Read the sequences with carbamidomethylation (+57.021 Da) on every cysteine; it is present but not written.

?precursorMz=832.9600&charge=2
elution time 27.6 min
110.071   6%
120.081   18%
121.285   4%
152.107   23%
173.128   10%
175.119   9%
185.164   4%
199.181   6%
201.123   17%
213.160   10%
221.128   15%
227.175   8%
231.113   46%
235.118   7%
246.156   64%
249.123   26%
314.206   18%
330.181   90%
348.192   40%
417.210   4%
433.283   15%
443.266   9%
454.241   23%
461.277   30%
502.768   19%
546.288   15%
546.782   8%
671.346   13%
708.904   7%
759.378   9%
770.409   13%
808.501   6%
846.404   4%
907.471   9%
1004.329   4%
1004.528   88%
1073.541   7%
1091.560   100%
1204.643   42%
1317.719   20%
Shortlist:
1. FTVLISPHVNK(cr)DAR	confident, 99%
Mods: crotonylation on K11; Calculated monoisotopic mass: 1663.9046 Da; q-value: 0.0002; Observed mass: 1663.905 Da; Residues the ladder does not order: F1-T2, N10-D12
Explained peaks:
- 110.071: imm(H)
- 120.081: imm(F)
- 173.128: internal TV-28
- 175.119: y1
- 185.164: internal VL-28
- 199.181: internal LI-28
- 201.123: internal TV
- 213.160: internal VL
- 221.128: a2
- 227.175: internal LI
- 231.113: b2-18
- 235.118: internal PH
- 246.156: y2
- 249.123: b2
- 314.206: internal TVL
- 330.181: b3-18
- 348.192: b3
- 433.283: a4
- 443.266: b4-18
- 454.241: y7(2+)
- 461.277: b4
- 502.768: y8(2+)
- 546.288: y9(2+)
- 671.346: y5
- 708.904: y12(2+)
- 759.378: internal PHVNK(cr)D
- 770.409: y6
- 907.471: y7
- 1004.528: y8
- 1073.541: y9-18
- 1091.560: y9
- 1204.643: y10
- 1317.719: y11

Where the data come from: Sampled organism(s): Escherichia coli. The study asks whether lysine crotonylation occurs in Escherichia coli and how the crotonyltransferase YjgM affects polymyxin resistance through crotonylation of PmrA. Crotonylated peptides were enriched from whole-cell protein digests and analysed by LC-MS/MS. Only one wild-type run is deposited here. Recorded for this sample: material: whole-cell protein; genotype: wild type; extract: crotonyl-lysine peptide enrichment. Proteolytic enzyme: trypsin. Instrument and fragmentation method: Q Exactive, HCD.